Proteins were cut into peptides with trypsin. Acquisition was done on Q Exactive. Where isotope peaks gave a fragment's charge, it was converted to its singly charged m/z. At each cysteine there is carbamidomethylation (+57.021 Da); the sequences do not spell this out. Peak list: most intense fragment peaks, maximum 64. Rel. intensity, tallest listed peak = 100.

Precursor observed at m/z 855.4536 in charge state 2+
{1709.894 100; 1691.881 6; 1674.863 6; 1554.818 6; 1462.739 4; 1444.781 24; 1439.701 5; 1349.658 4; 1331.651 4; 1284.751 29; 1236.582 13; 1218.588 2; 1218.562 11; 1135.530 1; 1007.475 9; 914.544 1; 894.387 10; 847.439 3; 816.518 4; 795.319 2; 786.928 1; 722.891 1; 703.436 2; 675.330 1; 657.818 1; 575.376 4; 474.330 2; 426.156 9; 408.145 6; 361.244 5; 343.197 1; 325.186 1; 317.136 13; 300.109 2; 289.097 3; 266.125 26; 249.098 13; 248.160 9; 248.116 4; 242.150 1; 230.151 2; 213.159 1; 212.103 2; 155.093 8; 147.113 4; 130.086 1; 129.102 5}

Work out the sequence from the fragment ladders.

A precursor at m/z 855.4536 with charge 2+ means a neutral mass of 1708.893 Da.

y ladder, read from the C-terminal end, beginning with water plus a proton (19.018):
y1 147.113: +128.095 = K
y2 248.160: +101.047 = T
y3 361.244: +113.084 = L/I
y4 474.330: +113.086 = L/I
y5 575.376: +101.046 = T
y6 703.436: +128.060 = Q
y7 816.518: +113.082 = L/I
y? 1284.751: +468.233 = a gap of unknown composition
y? 1444.781: +160.030 = C(+57.02)
Between the last y ion and the whole peptide (MH+): 265.12 = maybe H + Q; order not shown

b-ion ladder, read starting at the N-terminus, from a single proton (1.007):
b2 266.125: +265.118 = maybe H + Q; order not shown
b3 426.156: +160.031 = C(+57.02)
b? 795.319: +369.163 = a gap of unknown composition
b? 894.387: +99.068 = V
b? 1007.475: +113.088 = L/I
b? 1135.530: +128.055 = Q
b? 1236.582: +101.052 = T
b? 1349.658: +113.076 = L/I
b? 1462.739: +113.081 = L/I
Last b ion to MH+ minus water: 229.15 = maybe K + T; order not shown

The steps fix {265.118}C{369.163}VLQTLLTK, where a mass stands for residues that they leave open. L is written for L/I.

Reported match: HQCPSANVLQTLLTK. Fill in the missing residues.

265.118 = HQ (calculated 265.117)
369.163 = PSAN (calculated 369.165)
Its calculated mass is 1708.893 Da, and the precursor gives 1708.893.

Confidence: 99%
Interpreted peaks: 1709.89 -> precursor; 1284.75 -> y12; 266.13 -> b2; 1444.78 -> y13; 1236.58 -> b11; 249.10 -> b2-17; 1218.56 -> b11-18; 894.39 -> b8; 248.16 -> y2; 426.16 -> b3; 1007.48 -> b9; 1554.82 -> y14-18; 408.15 -> b3-18; 129.10 -> y1-18; 361.24 -> y3; 1331.65 -> b12-18; 147.11 -> y1; 575.38 -> y5; 816.52 -> y7; 248.12 -> b2-18; 1462.74 -> b13; 1349.66 -> b12; 289.10 -> int(QC); 474.33 -> y4; 703.44 -> y6; 230.15 -> y2-18; 795.32 -> b7; 722.89 -> y13(2+); 130.09 -> y1-17; 1135.53 -> b10; 213.16 -> int(VL); 675.33 -> b12(2+); 325.19 -> int(LQT-18); 786.93 -> y14(2+); 242.15 -> int(LQ); 343.20 -> int(LQT)